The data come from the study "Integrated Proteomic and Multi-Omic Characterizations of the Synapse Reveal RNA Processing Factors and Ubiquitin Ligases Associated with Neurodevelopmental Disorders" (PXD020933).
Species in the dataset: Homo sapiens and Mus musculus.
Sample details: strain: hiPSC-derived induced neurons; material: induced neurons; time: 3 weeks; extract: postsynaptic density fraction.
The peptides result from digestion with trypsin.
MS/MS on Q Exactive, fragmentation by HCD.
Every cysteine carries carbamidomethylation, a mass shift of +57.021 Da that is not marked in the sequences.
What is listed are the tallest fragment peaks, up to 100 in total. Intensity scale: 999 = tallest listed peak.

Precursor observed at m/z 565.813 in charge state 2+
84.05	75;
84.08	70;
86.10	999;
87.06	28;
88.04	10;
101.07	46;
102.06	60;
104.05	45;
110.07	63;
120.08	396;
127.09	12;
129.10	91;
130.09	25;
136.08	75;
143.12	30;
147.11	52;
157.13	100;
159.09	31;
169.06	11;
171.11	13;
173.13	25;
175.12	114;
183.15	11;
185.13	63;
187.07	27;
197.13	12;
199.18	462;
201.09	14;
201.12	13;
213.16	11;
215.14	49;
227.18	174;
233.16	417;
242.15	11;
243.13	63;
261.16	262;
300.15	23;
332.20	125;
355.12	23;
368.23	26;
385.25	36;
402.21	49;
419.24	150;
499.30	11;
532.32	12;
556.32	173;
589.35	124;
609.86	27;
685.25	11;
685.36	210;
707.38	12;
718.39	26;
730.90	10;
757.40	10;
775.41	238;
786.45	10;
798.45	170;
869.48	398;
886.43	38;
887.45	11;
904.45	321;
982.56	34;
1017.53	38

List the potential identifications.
{"LLEGEGLPFR": "very strong"}

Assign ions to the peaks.
175.12 [y1], 419.24 [y3], 532.32 [y4], 589.35 [y5], 718.39 [y6], 775.41 [y7], 904.45 [y8], 1017.53 [y9], 227.18 [b2], 402.21 [y3-NH3], 757.40 [y7-H2O], 886.43 [y8-H2O], 199.18 [a2], 143.12 [internal-GL-CO], 169.06 [internal-EG-H2O], 171.11 [internal-GL], 187.07 [internal-EG], 215.14 [internal-LE-CO], 243.13 [internal-LE], 300.15 [internal-LEG], 84.05 [imm(E-H2O)], 86.10 [imm(L/I)], 102.06 [imm(E)], 120.08 [imm(F)]
Probably co-isolated: FLALEGNPLR/2 at m/z 565.32, with 261.16 [b2], 332.20 [b3], 385.25 [y3], 499.30 [y4], 556.32 [y5], 685.36 [y6], 798.45 [y7], 869.48 [y8]